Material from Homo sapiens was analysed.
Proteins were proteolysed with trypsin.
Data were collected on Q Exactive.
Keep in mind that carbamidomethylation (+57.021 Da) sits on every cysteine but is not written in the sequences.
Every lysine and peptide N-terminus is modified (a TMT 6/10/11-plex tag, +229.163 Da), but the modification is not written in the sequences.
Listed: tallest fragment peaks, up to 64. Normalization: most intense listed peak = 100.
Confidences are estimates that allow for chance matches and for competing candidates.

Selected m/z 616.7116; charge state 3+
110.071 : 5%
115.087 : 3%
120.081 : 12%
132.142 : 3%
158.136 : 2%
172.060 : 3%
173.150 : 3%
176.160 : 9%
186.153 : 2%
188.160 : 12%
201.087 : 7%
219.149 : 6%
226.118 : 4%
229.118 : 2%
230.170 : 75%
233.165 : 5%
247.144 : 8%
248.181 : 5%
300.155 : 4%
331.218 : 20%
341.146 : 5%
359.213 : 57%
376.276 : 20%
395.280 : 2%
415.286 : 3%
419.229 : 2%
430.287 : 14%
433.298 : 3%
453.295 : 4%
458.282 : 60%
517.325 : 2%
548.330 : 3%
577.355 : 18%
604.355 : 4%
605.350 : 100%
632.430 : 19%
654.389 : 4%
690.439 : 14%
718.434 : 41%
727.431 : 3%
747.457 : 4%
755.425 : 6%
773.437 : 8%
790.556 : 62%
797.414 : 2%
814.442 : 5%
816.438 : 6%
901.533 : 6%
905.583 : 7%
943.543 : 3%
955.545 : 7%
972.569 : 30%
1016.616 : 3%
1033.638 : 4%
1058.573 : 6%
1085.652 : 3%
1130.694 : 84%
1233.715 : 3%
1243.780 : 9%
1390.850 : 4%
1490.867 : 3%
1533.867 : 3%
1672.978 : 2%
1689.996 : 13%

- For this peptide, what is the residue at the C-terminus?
  Lysine, K.

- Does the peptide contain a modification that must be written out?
  No modification to report.

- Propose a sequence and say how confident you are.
  EVFIPQDGKK
Confidence: 98%

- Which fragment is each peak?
  - Imm-F, 120.081
- internal-VF-CO, 219.149
- internal-PQ, 226.118
- intact tag, 230.170
- internal-VF, 247.144
- a1, 331.218
- internal-PQD, 341.146
- b1, 359.213
- y1, 376.276
- internal-GK, 415.286
- a2, 430.287
- y4^2+, 453.295
- b2, 458.282
- y5^2+, 517.325
- a3, 577.355
- b3, 605.350
- a4, 690.439
- b4, 718.434
- internal-PQDGK, 755.425
- y3, 790.556
- y4, 905.583
- b6, 943.543
- y5-NH3, 1016.616
- y5, 1033.638
- b7, 1058.573
- y6, 1130.694
- y7, 1243.780
- y8, 1390.850

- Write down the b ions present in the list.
  b1, b2, b3, b4, b6 and b7.

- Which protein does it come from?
  Cysteine--tRNA ligase, cytoplasmic (CARS1, P49589), residues 40 to 49.